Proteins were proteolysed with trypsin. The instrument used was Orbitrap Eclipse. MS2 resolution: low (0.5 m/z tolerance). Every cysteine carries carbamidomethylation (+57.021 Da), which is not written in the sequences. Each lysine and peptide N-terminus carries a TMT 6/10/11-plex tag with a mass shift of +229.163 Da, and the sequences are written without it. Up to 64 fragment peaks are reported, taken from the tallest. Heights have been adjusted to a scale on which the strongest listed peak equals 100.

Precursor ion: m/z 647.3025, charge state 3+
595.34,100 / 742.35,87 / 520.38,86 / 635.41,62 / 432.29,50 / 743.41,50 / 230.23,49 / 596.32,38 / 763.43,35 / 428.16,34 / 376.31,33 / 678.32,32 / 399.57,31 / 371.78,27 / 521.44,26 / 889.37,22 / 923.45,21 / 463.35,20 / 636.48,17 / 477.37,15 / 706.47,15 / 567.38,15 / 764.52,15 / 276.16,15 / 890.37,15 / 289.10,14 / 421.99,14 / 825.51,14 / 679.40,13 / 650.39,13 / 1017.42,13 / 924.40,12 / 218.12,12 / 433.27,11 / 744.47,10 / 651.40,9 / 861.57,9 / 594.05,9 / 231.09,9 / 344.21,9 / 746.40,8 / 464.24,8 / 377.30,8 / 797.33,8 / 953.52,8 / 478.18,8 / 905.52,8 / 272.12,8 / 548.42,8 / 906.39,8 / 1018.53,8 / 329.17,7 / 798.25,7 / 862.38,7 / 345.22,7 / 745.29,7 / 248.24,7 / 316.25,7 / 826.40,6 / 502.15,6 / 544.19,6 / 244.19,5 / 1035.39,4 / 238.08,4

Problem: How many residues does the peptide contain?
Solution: Number of residues: 13.

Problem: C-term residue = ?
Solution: Lysine, K.

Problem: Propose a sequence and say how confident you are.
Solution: SDYM[+15.9949]FQCGADGSK
Assignment confidence: very strong
Also possible: none

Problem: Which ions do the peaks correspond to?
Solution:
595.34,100 [b3] / 742.35,87 [b4] / 520.38,86 [y3] / 635.41,62 [y4] / 432.29,50 [b2] / 743.41,50 [b4 M+1] / 230.23,49 [unknown] / 596.32,38 [b3 M+1] / 763.43,35 [y6] / 428.16,34 [unknown] / 376.31,33 [y1] / 678.32,32 [unknown] / 399.57,31 [unknown] / 371.78,27 [unknown] / 521.44,26 [y3 M+1] / 889.37,22 [b5] / 923.45,21 [y7] / 463.35,20 [y2] / 636.48,17 [y4 M+1] / 477.37,15 [unknown] / 706.47,15 [y5] / 567.38,15 [a3] / 764.52,15 [y6 M+1] / 276.16,15 [unknown] / 890.37,15 [b5 M+1] / 289.10,14 [unknown] / 421.99,14 [unknown] / 825.51,14 [unknown] / 679.40,13 [unknown] / 650.39,13 [unknown] / 1017.42,13 [b6] / 924.40,12 [y7 M+1] / 218.12,12 [unknown] / 433.27,11 [b2 M+1] / 744.47,10 [unknown] / 651.40,9 [unknown] / 861.57,9 [unknown] / 594.05,9 [unknown] / 231.09,9 [unknown] / 344.21,9 [unknown] / 746.40,8 [unknown] / 464.24,8 [y2 M+1] / 377.30,8 [y1 M+1] / 797.33,8 [unknown] / 953.52,8 [unknown] / 478.18,8 [unknown] / 905.52,8 [y7-H2O] / 272.12,8 [unknown] / 548.42,8 [unknown] / 906.39,8 [unknown] / 1018.53,8 [b6 M+1] / 329.17,7 [unknown] / 798.25,7 [unknown] / 862.38,7 [unknown] / 345.22,7 [unknown] / 745.29,7 [unknown] / 248.24,7 [unknown] / 316.25,7 [unknown] / 826.40,6 [unknown] / 502.15,6 [unknown] / 544.19,6 [unknown] / 244.19,5 [unknown] / 1035.39,4 [unknown] / 238.08,4 [unknown]

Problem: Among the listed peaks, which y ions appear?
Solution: y1, y2, y3, y4, y5, y6 and y7.

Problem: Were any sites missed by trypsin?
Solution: None present.

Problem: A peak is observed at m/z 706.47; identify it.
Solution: What appears at m/z 706.47 is y5, namely the last 5 residues (ADGSK), charge 1+.

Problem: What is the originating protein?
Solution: Glutathione synthetase (Gss, P51855), residues 126 to 138 (not unique: other genes encoding it, 1).